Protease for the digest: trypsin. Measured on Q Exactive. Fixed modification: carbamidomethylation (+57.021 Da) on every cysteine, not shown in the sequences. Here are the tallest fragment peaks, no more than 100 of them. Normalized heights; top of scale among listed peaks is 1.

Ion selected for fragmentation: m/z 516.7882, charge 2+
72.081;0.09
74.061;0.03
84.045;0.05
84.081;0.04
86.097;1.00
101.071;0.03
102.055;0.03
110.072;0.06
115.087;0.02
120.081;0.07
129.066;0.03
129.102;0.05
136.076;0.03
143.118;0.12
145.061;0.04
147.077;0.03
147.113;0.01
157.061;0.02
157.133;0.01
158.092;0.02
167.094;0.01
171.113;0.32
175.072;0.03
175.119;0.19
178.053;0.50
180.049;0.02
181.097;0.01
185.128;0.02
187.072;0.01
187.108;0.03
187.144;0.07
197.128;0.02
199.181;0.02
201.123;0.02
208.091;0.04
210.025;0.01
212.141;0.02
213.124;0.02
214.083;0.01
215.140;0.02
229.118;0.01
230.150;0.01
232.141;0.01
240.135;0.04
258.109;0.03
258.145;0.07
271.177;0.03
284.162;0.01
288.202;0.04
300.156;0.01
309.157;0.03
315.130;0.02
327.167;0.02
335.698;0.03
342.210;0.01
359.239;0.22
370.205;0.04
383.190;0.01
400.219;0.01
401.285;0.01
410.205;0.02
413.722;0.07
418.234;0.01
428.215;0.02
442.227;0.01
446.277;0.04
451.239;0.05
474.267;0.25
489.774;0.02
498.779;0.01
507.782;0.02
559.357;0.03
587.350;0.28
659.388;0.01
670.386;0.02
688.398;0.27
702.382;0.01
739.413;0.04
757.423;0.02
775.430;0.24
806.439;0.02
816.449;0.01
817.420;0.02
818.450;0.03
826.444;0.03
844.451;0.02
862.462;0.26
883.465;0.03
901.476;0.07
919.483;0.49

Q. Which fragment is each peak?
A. 175.119 = y1 | 288.202 = y2 | 359.239 = y3 | 474.267 = y4 | 587.350 = y5 | 688.398 = y6 | 775.430 = y7 | 862.462 = y8 | 919.483 = y9 | 171.113 = b2 | 258.145 = b3 | 158.092 = y1-NH3 | 271.177 = y2-NH3 | 342.210 = y3-NH3 | 670.386 = y6-H2O | 335.698 = y6-H2O 2+ | 757.423 = y7-H2O | 844.451 = y8-H2O | 901.476 = y9-H2O | 451.239 = y9-H2O 2+ | 240.135 = b3-H2O | 327.167 = b4-H2O | 428.215 = b5-H2O | 143.118 = a2 | 230.150 = a3 | 507.782 = precursor-H2O 2+ | 145.061 = internal-GS | 147.077 = internal-SS-CO | 157.061 = internal-SS-H2O | 157.133 = internal-AL-CO | 175.072 = internal-SS | 185.128 = internal-AL | 187.072 = internal-DA | 187.144 = internal-TL-CO | 197.128 = internal-TL-H2O | 201.123 = internal-LD-CO | 215.140 = internal-TL | 229.118 = internal-LD | 300.156 = internal-LDA | 74.061 = Imm-T | 86.097 = Imm-L/I

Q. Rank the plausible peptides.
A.
  LGSSTLDALR, 0.99

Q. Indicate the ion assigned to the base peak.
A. The ion at m/z 86.097 is Imm-L/I, corresponding to the immonium ion of leucine or isoleucine.

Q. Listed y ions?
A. y1, y2, y3, y4, y5, y6, y7, y8 and y9.

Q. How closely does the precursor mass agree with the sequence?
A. Calc. m/z 516.7878, error +0.7 ppm.